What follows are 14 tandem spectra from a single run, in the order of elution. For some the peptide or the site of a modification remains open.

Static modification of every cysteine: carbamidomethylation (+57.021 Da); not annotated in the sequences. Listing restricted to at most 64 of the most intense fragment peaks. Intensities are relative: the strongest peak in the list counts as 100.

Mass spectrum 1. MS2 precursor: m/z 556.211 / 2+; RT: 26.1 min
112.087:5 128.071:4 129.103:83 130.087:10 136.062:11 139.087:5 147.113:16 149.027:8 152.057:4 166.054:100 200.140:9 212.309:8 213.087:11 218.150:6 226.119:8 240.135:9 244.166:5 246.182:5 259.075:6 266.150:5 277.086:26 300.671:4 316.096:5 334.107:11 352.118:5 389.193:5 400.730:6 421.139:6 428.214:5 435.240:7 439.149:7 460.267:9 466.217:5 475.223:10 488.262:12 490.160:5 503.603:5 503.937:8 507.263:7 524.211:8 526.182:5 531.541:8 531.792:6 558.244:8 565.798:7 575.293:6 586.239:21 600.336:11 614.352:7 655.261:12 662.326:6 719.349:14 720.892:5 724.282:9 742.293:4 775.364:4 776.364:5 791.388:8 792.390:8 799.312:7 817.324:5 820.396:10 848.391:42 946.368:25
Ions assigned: y1 +M(ox) = 166.05, y3 +GE = 352.12, y4 +S = 439.15, y5 +S = 526.18, b4 = 586.24, b7 +SSG = 817.32, b8 +E = 946.37, y2-H2O = 277.09, y3-H2O = 334.11, y4-H2O = 421.14, b3-H3PO4 = 389.19, b4-H3PO4 = 488.26, b5-H3PO4 = 575.29, b5-H2O = 655.26, b6-H3PO4 = 662.33, b6-H2O = 742.29, b7-H3PO4 = 719.35, b7-H2O = 799.31, b8-H3PO4 = 848.39, a4 = 558.24, prec-CH4SO++ = 524.21, immonium R-NH3 = 112.09
Plausible peptides:
  RS(ph)YVSSGEM(ox) (0.99)
Share of listed intensity explained: 47% | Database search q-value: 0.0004

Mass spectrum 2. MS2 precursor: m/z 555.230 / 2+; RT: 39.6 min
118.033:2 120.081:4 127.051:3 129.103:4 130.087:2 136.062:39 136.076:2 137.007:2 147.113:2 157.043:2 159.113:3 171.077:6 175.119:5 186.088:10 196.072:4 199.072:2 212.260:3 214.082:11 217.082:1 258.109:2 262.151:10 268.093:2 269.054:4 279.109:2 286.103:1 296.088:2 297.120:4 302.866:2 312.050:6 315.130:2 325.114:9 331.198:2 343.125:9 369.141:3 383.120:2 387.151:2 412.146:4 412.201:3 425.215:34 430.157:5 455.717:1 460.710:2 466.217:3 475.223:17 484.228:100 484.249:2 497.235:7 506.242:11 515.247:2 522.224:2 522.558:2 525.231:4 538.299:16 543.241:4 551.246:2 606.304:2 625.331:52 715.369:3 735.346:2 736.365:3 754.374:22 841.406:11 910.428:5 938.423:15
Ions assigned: y1 +R = 175.12, y2 +S = 262.15, y3 +Y = 425.22, y4 +I = 538.30, y5 +S = 625.33, y6 +E = 754.37, y7 +S = 841.41, b2 +TS(ph) = 269.05, y6-H2O = 736.37, y7-H2O++ = 412.20, y8-H3PO4 = 910.43, y8-H3PO4++ = 455.72, b2-H3PO4 = 171.08, b3-H3PO4 = 258.11, b4-H3PO4 = 387.15, prec-H3PO4++ = 506.24, immonium Y = 136.08
Plausible peptides:
  TS(ph)SESIYSR (0.95)
Share of listed intensity explained: 38% | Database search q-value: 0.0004

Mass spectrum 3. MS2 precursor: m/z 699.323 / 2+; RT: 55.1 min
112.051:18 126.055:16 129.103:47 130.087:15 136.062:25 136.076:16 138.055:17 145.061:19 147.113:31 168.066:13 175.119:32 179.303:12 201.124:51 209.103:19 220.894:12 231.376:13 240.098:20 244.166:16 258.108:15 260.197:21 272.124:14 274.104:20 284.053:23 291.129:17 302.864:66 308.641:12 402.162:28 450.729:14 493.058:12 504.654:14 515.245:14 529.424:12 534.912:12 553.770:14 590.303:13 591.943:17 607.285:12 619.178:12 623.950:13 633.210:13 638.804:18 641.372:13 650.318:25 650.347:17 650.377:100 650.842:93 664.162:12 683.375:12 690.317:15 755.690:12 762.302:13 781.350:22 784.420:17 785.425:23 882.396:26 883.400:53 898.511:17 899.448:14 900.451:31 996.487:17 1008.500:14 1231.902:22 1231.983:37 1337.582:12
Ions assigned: y1 +K = 147.11, y2 +P = 244.17, y5 +PVS(ph) = 607.29, y7 +SS = 781.35, y8 +T = 882.40, b2 +SG = 145.06, b3 +E = 274.10, b4 +Q = 402.16, b5 +I = 515.25, y1-H2O = 129.10, y1-NH3 = 130.09, y7-H3PO4 = 683.38, y8-H3PO4 = 784.42, y8-H3PO4 isotope = 785.43, y8 isotope = 883.40
Plausible peptides:
  SGEQITSSPVS(ph)PK selected as M+1 (0.90)
Share of listed intensity explained: 25% | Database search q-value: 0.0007

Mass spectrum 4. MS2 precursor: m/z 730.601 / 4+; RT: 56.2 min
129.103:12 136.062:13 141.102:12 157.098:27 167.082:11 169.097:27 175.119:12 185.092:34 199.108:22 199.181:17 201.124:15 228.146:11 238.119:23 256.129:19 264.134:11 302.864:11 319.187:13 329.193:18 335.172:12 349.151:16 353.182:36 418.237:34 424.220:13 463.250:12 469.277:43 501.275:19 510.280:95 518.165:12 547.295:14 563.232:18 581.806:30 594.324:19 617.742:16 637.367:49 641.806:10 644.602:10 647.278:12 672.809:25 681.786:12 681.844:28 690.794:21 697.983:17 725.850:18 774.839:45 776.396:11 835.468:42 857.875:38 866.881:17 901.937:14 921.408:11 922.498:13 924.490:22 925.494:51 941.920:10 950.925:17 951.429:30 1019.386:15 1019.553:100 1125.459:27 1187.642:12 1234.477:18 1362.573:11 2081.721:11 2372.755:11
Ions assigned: y4 = 469.28, y6 +PA = 637.37, y6++ = 319.19, y8 +PT = 835.47, y8++ = 418.24, y9 +S = 922.50, y10 +P = 1019.55, y10++ = 510.28, y12 +PA = 1187.64, y12++ = 594.32, b2 +RA = 228.15, b10 = 1125.46, b10++ = 563.23, b12++ +PA = 647.28, b13++ +S = 690.79, b15++ +PA = 774.84, b17++ +PS = 866.88, b19++ +PA = 950.93, y1-H2O = 129.10, y10-H2O++ = 501.28, y20-H2O++ = 924.49, b6-H2O++ = 335.17, b13-H2O = 1362.57, b13-H3PO4++ = 641.81, b13-H2O++ = 681.79, b15-H3PO4++ = 725.85, b17-H2O++ = 857.88, b19-H3PO4++ = 901.94, b19-H2O++ = 941.92, internal AP-CO = 141.10, internal SP-CO = 157.10, internal SP-H2O = 167.08, internal AP = 169.10, internal SP = 185.09, internal PT = 199.11, internal PAS-H2O = 238.12, internal PAS = 256.13, internal PASP = 353.18, internal PASPA = 424.22, b19++ isotope = 951.43
Plausible peptides:
  RASN(deam)EKES(ph)AAPASPAPSPAPSPTPAPPQK (0.90)
Share of listed intensity explained: 72%

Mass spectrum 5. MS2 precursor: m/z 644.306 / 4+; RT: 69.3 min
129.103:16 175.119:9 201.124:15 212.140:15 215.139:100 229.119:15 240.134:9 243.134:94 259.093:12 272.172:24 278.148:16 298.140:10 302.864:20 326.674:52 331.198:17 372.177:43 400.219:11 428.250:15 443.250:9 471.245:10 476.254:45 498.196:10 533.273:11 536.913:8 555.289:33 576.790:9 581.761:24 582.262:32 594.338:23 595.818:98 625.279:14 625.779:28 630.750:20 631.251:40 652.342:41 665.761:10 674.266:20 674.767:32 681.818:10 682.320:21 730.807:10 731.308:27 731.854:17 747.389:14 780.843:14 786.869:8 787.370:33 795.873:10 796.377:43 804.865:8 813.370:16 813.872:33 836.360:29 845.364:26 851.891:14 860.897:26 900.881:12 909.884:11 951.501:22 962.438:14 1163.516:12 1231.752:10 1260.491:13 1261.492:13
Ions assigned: y1 +R = 175.12, y2 +P = 272.17, y5 +PGE = 555.29, y5++ = 278.15, y6 +P = 652.34, y6++ = 326.67, y11++ = 595.82, b4 = 428.25, b16++ = 813.37, y15-NH3++ = 845.36, internal PAE = 298.14
Plausible peptides:
  KAEVPGATGGDS(ph)PHLQPAEPPGEPR (0.85)
Share of listed intensity explained: 23% | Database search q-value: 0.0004

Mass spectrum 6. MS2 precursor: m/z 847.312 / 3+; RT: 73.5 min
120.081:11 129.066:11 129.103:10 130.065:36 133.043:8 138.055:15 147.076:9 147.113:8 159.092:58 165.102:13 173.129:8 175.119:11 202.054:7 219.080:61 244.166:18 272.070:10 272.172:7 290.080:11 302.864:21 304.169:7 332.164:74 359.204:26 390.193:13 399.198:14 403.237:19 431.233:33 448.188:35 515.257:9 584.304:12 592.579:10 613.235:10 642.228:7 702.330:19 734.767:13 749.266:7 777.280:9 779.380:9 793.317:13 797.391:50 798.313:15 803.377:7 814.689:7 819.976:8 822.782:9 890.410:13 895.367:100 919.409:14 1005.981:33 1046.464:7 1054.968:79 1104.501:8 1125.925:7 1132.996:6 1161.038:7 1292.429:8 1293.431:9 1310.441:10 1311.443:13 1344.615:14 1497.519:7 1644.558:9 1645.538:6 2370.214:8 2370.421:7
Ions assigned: y1 +R = 175.12, y3 +PS = 359.20, y5 +SS(ph) = 613.24, y7 +GQ = 798.31, y8 +P = 895.37, y8++ = 448.19, b2 +EC = 290.08, b11 = 1310.44, y5-H3PO4 = 515.26, y8-H3PO4 = 797.39, y8-H3PO4++ = 399.20, b2-H2O = 272.07, b11-H2O = 1292.43, immonium F = 120.08, immonium C(cam) = 133.04, immonium W = 159.09, b11-H2O isotope = 1293.43, b11 isotope = 1311.44
Plausible peptides:
  ECSEFGHSDTCWM(ox)PGQSS(ph)PSR selected as M+2 (0.65)
  ECSEFGHSDTCWM(ox)PGQS(ph)SPSR selected as M+2 (0.25)
Too few site-determining ions to place the modification firmly.

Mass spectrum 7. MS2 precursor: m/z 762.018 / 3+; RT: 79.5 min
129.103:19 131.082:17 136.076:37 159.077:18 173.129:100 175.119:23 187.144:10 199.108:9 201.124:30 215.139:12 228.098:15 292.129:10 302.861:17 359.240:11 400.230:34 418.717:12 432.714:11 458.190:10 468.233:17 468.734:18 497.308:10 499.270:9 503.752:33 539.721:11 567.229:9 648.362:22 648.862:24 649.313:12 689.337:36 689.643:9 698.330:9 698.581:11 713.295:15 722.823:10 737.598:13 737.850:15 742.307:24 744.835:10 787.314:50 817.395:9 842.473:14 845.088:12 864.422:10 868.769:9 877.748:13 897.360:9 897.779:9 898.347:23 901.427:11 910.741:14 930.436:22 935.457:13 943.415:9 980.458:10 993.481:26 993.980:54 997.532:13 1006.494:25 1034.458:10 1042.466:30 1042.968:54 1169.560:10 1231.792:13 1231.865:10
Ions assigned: y1 +R = 175.12, y3 +PQ = 400.23, y4 +S(ph) = 567.23, y6 +GY = 787.31, y7++ +Q = 458.19, y8++ +Y = 539.72, y17++ = 943.42, y19++ +PT = 1042.47, b2 +SI = 201.12, b9 = 864.42, b9++ = 432.71, y6-H3PO4 = 689.34, y7-H3PO4 = 817.40, y7-H2O = 897.36, y7-NH3 = 898.35, y8-H3PO4 = 980.46, y19-H3PO4++ = 993.48, a2 = 173.13, internal PT = 199.11, internal YQ = 292.13, immonium Y = 136.08, y19-H3PO4++ isotope = 993.98, y19++ isotope = 1042.97
Plausible peptides:
  SIPTSPSHGSIAAYQGYS(ph)PQR (0.90)
Share of listed intensity explained: 51% | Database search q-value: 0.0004

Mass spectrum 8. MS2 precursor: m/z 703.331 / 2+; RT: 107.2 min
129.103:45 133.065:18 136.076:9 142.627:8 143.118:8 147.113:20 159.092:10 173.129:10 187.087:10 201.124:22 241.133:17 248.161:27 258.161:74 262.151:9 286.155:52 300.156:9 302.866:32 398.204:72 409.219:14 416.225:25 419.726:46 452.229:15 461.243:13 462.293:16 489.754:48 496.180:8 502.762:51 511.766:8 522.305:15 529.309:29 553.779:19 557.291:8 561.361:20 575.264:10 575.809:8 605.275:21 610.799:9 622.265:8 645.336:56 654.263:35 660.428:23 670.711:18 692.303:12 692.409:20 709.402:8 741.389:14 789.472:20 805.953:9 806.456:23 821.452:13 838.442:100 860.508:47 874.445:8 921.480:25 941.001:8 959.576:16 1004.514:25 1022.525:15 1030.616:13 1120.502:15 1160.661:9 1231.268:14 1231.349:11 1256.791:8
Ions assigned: y2 +SR = 262.15, y4 +PG = 416.23, y5 +I = 529.31, y7 +PD = 741.39, y8 +P = 838.44, y8++ = 419.73, y10 +TT(ph) = 1120.50, b2 +WV = 286.16, y9-H3PO4 = 921.48, y9-H3PO4++ = 461.24, y10-H3PO4 = 1022.53, y10-H3PO4++ = 511.77, a2 = 258.16, immonium W = 159.09
Plausible peptides:
  WVTT(ph)PPDIPGSR (0.99)
Share of listed intensity explained: 31%

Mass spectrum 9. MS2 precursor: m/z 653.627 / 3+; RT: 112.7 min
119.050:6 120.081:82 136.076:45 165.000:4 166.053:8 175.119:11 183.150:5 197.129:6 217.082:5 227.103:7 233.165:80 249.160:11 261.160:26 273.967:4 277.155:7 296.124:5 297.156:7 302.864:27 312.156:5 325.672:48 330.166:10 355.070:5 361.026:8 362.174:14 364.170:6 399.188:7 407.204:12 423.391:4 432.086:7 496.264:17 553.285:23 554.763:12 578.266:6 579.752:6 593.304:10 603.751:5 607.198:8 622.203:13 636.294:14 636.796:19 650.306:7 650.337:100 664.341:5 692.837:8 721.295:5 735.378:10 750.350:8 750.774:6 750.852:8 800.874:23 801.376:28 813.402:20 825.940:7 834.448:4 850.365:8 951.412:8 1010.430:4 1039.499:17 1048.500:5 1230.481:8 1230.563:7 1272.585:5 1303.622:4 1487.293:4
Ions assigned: y1 +R = 175.12, y4 +PSH = 496.26, y5 +G = 553.29, y6 +P = 650.34, y6++ = 325.67, y7 +Y = 813.40, y7++ = 407.20, y9 +PE = 1039.50, y10++ +S(ph) = 603.75, b2 +FL = 261.16, y10-H3PO4++ = 554.76, y11-H3PO4++ = 636.29, y12-H3PO4++ = 692.84, y13-H3PO4++ = 750.35, y14-H3PO4++ = 800.87, b6-H2O = 735.38, b9-H3PO4 = 1048.50, a2 = 233.17, internal TD = 217.08, internal PE = 227.10, internal LY-CO = 249.16, internal LY = 277.16, internal LTD-H2O = 312.16, internal LTD = 330.17, immonium F = 120.08, immonium Y = 136.08, y11-H3PO4++ isotope = 636.80, y13-H3PO4++ isotope = 750.85, y14-H3PO4++ isotope = 801.38
Plausible peptides:
  FLTDLYS(ph)PEYPGPSHR (0.99)
Share of listed intensity explained: 73% | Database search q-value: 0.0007

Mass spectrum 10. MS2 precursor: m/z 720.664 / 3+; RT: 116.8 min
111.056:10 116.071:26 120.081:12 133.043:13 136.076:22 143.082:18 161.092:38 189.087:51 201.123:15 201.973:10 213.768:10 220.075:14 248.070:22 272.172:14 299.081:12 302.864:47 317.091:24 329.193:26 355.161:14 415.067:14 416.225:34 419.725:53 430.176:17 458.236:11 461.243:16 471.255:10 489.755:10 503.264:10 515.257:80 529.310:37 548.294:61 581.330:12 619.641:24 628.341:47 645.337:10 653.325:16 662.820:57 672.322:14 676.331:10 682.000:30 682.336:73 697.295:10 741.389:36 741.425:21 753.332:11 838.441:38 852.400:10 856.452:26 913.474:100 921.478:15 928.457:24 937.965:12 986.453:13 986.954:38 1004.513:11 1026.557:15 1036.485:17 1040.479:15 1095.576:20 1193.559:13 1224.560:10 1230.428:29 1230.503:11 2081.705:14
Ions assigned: y4 = 416.23, y5 +I = 529.31, y7 +PD = 741.39, y8 +P = 838.44, y8++ = 419.73, y18++ = 986.45, b2 +ST = 189.09, b10 = 1040.48, y9-H3PO4 = 921.48, y9-H3PO4++ = 461.24, b12-H3PO4 = 1224.56, a2 = 161.09
Plausible peptides:
  STGSDLGHWVTT(ph)PPDIPGSR (0.90)
Share of listed intensity explained: 23%

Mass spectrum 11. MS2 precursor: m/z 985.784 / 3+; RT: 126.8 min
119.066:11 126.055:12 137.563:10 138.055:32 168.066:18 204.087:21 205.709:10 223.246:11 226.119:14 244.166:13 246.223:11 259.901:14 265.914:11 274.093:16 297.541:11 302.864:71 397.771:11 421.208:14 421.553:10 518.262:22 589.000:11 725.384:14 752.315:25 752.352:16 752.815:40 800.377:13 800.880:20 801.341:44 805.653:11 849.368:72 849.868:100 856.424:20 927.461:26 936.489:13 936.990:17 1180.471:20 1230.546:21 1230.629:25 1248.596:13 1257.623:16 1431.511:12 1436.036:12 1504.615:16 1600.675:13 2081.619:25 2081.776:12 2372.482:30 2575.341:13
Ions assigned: y2 +PK = 244.17, y10 = 1180.47, y13++ +PPE = 752.32, y14 +P = 1600.68, y15++ +P = 849.37, b7 = 725.38, b8 +M = 856.42, b9 +A = 927.46, y15-H3PO4++ = 800.38, internal PPPE = 421.21, internal PPPPE = 518.26, y13++ isotope = 752.82, y15-H3PO4++ isotope = 800.88, y15++ isotope = 849.87
Plausible peptides:
  APQSLEVMAIESPPPPEPTPADCQS(ph)PK selected as M+2 (0.85)
Share of listed intensity explained: 41%

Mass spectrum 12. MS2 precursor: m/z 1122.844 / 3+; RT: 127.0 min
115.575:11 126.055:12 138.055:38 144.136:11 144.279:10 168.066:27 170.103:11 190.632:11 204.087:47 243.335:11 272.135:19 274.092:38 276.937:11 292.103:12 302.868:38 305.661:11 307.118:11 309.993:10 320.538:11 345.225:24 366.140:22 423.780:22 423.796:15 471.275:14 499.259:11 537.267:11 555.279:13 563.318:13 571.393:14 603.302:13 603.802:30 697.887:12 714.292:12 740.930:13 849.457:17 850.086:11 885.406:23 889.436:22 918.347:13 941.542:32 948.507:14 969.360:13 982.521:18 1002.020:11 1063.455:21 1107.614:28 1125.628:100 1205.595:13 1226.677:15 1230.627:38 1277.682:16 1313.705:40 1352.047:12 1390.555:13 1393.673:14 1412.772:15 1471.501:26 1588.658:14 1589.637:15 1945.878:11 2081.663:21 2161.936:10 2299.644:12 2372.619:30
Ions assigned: y3 +GLR = 345.23, y5 +LL = 571.39, y9 = 941.54, y9++ = 471.28, y11 +PS = 1125.63, y11++ = 563.32, y12 +T = 1226.68, y13 +S = 1313.71, y14 +V = 1412.77, y17++ +PST = 849.46, y19++ +PT = 948.51, b2 +RD = 272.14, y11-H2O = 1107.61, y14-H2O++ = 697.89, b17-NH3++ = 918.35
Plausible peptides:
  RDPS(ph)SNDIN(deam)GGM(ox)EPTPSTVSTPSPSADLLGLR selected as M+1 (0.70)
  RDPS(ph)SN(deam)DINGGM(ox)EPTPSTVSTPSPSADLLGLR selected as M+1 (0.10)

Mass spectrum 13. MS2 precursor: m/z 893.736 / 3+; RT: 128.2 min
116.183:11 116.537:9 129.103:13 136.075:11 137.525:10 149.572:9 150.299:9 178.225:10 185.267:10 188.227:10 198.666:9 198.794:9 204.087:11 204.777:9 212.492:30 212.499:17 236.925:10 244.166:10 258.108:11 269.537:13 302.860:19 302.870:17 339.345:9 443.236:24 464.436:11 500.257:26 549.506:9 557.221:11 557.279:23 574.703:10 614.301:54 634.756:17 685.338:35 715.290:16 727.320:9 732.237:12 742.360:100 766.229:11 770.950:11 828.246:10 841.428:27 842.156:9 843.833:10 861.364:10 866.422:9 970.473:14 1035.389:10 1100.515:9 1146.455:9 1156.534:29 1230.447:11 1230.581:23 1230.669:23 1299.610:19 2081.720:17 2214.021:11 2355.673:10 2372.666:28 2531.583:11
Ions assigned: y5 = 443.24, y6 +G = 500.26, y7 +G = 557.28, y8 +G = 614.30, y9 +A = 685.34, y10 +G = 742.36, y11 +V = 841.43, y12 +E = 970.47, y14 +GE = 1156.53, b6-H2O = 557.22, b8-H2O = 715.29, internal AGE = 258.11
Plausible peptides:
  DSVDSAGTS(ph)PTAVLAAGEEVGAGGGPGGGR (0.30)
  DSVDS(ph)AGTSPTAVLAAGEEVGAGGGPGGGR (0.25)
  DS(ph)VDSAGTSPTAVLAAGEEVGAGGGPGGGR (0.20)
  DSVDSAGTSPT(ph)AVLAAGEEVGAGGGPGGGR (0.05)
Too few site-determining ions to place the modification firmly.

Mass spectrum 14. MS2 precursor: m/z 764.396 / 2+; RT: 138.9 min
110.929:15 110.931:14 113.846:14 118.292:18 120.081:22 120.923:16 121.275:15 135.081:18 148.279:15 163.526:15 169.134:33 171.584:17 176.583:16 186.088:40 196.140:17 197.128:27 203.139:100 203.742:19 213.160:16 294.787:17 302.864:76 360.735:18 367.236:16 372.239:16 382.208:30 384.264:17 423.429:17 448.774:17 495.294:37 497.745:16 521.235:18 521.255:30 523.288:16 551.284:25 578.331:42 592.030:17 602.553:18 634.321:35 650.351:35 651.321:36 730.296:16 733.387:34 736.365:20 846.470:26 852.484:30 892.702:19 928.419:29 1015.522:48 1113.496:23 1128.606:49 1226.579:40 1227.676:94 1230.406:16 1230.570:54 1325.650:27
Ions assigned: y2 +IA = 203.14, y8 = 852.48, b2 +GQ = 186.09, b4 +PV = 382.21, b5 +L = 495.29, b10 = 1113.50, b11 +L = 1226.58, b12 +V = 1325.65, b6-H3PO4 = 578.33, b10-H3PO4 = 1015.52, b11-H3PO4 = 1128.61, b12-H3PO4 = 1227.68, internal PPDQL = 551.28, internal PPDQLV = 650.35
Plausible peptides:
  GQPVLT(ph)PPDQLVIA (0.99)
Share of listed intensity explained: 41% | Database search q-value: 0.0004

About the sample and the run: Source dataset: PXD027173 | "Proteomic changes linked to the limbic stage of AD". Source species: Homo sapiens. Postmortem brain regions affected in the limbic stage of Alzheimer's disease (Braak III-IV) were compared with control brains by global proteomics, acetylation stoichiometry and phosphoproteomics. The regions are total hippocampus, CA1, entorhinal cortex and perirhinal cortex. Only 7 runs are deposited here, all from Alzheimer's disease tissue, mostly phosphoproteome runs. Protein cleavage by trypsin. How were the spectra acquired? On Q Exactive HF, using HCD.